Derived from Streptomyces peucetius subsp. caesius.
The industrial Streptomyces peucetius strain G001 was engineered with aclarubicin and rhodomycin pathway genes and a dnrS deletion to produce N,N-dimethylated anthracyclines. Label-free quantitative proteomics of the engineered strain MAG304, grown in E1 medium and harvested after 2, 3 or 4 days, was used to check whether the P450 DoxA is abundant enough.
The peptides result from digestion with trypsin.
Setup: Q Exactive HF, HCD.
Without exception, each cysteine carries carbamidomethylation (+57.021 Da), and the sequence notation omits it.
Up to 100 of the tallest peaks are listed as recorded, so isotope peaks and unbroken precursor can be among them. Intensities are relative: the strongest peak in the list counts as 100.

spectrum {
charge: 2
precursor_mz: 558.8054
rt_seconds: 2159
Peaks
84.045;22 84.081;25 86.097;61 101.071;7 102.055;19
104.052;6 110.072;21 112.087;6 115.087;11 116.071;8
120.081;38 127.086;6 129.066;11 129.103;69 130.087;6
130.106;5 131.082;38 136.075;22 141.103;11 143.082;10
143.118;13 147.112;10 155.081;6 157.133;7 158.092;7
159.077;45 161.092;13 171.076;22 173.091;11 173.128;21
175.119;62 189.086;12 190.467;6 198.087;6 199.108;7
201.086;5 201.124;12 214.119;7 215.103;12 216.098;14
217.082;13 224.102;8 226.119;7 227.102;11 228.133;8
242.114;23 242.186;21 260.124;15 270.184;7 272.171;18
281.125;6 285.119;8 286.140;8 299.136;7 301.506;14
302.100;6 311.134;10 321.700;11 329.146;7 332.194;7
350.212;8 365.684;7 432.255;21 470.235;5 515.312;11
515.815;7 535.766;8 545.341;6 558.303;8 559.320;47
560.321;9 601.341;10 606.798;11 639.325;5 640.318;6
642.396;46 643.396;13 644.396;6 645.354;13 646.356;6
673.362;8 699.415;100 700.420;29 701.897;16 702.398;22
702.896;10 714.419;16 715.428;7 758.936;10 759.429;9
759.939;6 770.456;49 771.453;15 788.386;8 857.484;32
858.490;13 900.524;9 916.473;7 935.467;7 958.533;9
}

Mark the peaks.
175.119 → y1 +R
432.255 → y4 +GSL
545.341 → y5 +L
642.396 → y6 +P
321.700 → y6++
699.415 → y7 +G
350.212 → y7++
770.456 → y8 +A
857.484 → y9 +S
958.533 → y10 +T
159.077 → b2 +SA
260.124 → b3 +T
158.092 → y1-NH3
242.114 → b3-H2O
329.146 → b4-H2O
131.082 → a2
198.087 → internal-SAG-H2O
216.098 → internal-SAG
226.119 → internal-AGP
86.097 → Imm-L/I
112.087 → Imm-R-NH3
643.396 → y6 13C
644.396 → y6 13C2
700.420 → y7 13C
771.453 → y8 13C
858.490 → y9 13C

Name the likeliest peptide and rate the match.
SATSAGPLGSLR (confident)

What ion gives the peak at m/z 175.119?
The signal at m/z 175.119 is annotated y1: the last residue (R), charge 1+.